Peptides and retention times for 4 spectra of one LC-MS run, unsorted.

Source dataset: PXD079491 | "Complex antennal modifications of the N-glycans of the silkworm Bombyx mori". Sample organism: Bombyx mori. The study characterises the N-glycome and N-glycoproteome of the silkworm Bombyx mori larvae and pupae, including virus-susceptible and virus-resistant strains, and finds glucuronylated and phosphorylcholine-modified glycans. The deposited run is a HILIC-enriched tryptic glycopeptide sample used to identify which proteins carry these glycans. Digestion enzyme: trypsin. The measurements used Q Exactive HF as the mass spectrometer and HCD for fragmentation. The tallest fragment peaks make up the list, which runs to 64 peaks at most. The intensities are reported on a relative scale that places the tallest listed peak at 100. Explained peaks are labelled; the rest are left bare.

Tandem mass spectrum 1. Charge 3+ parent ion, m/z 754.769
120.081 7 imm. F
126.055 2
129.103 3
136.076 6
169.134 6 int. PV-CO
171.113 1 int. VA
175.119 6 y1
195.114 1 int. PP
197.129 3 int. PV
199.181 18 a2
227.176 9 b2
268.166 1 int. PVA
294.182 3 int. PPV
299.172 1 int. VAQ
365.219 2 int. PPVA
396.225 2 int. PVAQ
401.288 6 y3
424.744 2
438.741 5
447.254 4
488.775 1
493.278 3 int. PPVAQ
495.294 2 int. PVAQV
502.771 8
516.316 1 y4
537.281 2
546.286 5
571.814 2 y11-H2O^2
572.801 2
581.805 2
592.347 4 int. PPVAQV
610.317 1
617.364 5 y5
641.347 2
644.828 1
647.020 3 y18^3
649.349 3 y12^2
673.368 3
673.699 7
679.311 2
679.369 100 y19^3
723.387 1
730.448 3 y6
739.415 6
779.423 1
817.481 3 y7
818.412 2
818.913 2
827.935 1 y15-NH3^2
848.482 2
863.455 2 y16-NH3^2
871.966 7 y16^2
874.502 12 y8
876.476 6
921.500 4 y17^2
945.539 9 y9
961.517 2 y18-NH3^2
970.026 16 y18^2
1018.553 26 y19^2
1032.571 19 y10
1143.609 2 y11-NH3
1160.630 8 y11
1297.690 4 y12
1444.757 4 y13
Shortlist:
#1 LLPPVAQVFHQSAGSITDLLR | confident
Eluted at 203.6 min

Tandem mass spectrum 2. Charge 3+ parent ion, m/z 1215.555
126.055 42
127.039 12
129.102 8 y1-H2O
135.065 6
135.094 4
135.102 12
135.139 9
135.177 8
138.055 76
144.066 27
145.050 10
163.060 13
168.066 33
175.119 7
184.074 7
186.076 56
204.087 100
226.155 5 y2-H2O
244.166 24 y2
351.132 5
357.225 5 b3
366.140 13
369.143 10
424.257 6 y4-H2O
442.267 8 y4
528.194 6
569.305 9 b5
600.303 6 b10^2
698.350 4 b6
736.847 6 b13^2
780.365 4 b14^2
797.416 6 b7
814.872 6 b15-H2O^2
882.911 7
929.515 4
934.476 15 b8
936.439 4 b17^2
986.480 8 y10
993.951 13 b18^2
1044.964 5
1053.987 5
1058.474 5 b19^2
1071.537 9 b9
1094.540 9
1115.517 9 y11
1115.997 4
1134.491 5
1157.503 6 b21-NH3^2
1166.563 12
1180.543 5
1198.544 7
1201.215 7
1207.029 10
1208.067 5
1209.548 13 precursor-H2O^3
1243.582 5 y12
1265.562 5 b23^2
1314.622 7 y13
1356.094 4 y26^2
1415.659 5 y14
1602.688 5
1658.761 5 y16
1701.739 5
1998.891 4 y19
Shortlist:
#1 TVRPDEVHHQSGESSPQDENTAQEGEAEGTPTPK | confident
Eluted at 41.6 min

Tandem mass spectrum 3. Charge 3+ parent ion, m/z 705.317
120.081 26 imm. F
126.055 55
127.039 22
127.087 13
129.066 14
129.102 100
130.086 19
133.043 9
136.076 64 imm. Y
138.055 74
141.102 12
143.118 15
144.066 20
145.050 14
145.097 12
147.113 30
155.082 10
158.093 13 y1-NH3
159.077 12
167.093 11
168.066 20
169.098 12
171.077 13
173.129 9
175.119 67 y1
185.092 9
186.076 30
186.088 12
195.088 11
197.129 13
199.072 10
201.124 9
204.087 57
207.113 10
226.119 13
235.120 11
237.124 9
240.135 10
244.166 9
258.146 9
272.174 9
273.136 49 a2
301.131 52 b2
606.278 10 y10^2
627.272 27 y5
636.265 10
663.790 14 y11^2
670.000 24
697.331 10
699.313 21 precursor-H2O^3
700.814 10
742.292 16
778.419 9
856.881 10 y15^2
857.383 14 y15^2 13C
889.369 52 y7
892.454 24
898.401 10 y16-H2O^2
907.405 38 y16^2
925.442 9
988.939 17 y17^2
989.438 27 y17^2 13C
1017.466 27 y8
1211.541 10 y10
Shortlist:
#1 HYTGTLDDGHKFDSSYDR | confident
Eluted at 63.2 min

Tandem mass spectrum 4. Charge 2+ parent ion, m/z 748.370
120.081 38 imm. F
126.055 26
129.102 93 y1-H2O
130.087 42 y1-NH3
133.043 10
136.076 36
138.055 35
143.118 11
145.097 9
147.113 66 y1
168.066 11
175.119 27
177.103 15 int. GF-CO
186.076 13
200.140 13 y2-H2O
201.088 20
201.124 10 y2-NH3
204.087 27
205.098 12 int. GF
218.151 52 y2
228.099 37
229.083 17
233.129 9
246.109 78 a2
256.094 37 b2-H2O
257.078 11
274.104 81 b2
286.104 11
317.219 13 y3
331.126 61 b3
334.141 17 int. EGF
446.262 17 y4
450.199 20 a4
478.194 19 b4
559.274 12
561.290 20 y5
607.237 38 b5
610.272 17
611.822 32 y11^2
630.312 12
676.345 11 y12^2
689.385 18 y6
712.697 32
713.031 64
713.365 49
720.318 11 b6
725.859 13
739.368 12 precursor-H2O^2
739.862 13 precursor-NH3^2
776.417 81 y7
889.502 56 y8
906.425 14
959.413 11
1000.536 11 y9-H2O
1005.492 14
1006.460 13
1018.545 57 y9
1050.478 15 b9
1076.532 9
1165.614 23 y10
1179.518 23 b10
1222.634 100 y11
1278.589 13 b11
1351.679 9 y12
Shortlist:
#1 [Carbamidomethyl]-SEGFEISKDEVAK | fairly confident
Eluted at 77.7 min